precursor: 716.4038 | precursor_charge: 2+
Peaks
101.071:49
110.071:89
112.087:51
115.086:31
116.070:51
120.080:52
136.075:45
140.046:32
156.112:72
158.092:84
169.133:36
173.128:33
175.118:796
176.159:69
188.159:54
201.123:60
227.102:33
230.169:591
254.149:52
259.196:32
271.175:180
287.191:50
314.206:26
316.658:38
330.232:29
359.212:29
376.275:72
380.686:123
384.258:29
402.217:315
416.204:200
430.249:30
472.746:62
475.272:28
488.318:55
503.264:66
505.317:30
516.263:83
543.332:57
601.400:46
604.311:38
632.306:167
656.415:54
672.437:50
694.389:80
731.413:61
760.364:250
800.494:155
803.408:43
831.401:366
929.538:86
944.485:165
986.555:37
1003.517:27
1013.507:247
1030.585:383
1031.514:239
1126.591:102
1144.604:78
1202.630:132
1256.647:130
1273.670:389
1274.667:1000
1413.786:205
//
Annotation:
y1 175.118
y4 488.318
y5 601.400
y6 672.437
y7 800.494
y8 929.538
y9 1030.585
b1 287.191
b2 402.217
b3 503.264
b4 632.306
b5 760.364
b6 831.401
b7 944.485
b8 1031.514
b9 1144.604
y1-NH3 158.092
y2-NH3 271.175
y3-NH3 384.258
b8-H2O 1013.507
b9-H2O 1126.591
a1 259.196
a3 475.272
a4 604.311
a6 803.408
a8 1003.517
int. LS-CO 173.128
int. LS 201.123
int. LSI 314.206
Q immonium 101.071
R-NH3 immonium 112.087
intact tag 230.169
Interpretation: [TMT6plex]-GDTEQALSILR [very high, 99%]
Modifications: a TMT 6/10/11-plex tag on the N-terminus | Molecular formula: C58[13C]4H107N16[15N]O21 | Calculated mass: 1430.7932 Da | Mass error: -0.1 ppm | Explained intensity: 59% | Backbone bonds with an ion: 10 of 10 | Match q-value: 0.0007

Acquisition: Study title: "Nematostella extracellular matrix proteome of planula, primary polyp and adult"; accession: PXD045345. Species of origin: Nematostella vectensis. Sample conditions: material: decellularized mesoglea (extracellular matrix). The enzyme used for digestion was trypsin. The experiment used Q Exactive as its mass spectrometer.